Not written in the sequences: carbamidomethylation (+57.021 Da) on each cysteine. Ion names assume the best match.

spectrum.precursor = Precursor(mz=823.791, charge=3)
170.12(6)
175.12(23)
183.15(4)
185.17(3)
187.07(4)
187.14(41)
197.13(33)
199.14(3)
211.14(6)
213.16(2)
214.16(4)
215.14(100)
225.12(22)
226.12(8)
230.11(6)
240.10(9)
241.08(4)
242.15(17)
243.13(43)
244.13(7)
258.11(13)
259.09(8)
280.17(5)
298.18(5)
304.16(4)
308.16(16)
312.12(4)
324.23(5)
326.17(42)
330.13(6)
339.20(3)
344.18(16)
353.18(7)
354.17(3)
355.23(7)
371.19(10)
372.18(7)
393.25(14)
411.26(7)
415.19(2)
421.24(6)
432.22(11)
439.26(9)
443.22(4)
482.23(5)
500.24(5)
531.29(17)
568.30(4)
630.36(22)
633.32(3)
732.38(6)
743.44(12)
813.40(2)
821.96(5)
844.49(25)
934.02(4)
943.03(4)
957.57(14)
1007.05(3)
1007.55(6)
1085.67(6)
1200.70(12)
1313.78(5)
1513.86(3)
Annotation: 175.12 y1, 304.16 y2, 432.22 y3, 531.29 y4, 630.36 y5, 743.44 y6, 844.49 y7, 957.57 y8, 1085.67 y9, 1200.70 y10, 1313.78 y11, 1513.86 y13, 821.96 y14^2, 1007.05 y17^2, 243.13 b2, 344.18 b3, 415.19 y3-NH3, 934.02 y16-NH3^2, 225.12 b2-H2O, 326.17 b3-H2O, 439.26 b4-H2O, 568.30 b5-H2O, 215.14 a2, 185.17 internal IV-CO, 199.14 internal VV, 213.16 internal IV, 214.16 internal QL-CO, 230.11 internal EQ-CO, 240.10 internal EQ-H2O, 241.08 internal EE-H2O, 242.15 internal QL, 244.13 internal DK, 258.11 internal EQ, 259.09 internal EE, 312.12 internal EEA-H2O, 330.13 internal EEA, 353.18 internal LEQ-H2O, 354.17 internal LEE-H2O, 371.19 internal LEQ, 372.18 internal LEE, 443.22 internal LEEA, 500.24 internal EQLE, 1007.55 y17^2 13C
Leading candidate: ELTLEQLEEALDKLTIVVQER
Posterior probability: 0.99
Other contenders: -
Theoretical neutral mass: 2468.3374 Da; Matched intensity: 74%; Bond coverage: 16 of 20; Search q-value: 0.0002; From protein: DNA-binding protein (DYL72_13815, S4VIT0); Residues whose order the peaks leave open: E1-L2, E5-L7, E9-A10

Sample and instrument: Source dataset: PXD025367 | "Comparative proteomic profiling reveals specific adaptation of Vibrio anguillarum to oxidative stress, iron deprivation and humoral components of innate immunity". The biological source of the sample is Vibrio anguillarum. Cultures in LB with 2% salt (LBs20) at 25°C harvested at several OD600 values or grown in M9va with salmon serum; pellet and secretome separated, bead homogenization, TCA precipitation, trypsin digestion, nanoLC-MS/MS on Ultimate 3000 with Q Exactive. Peptides were generated by digestion with trypsin. Setup: Q Exactive, HCD.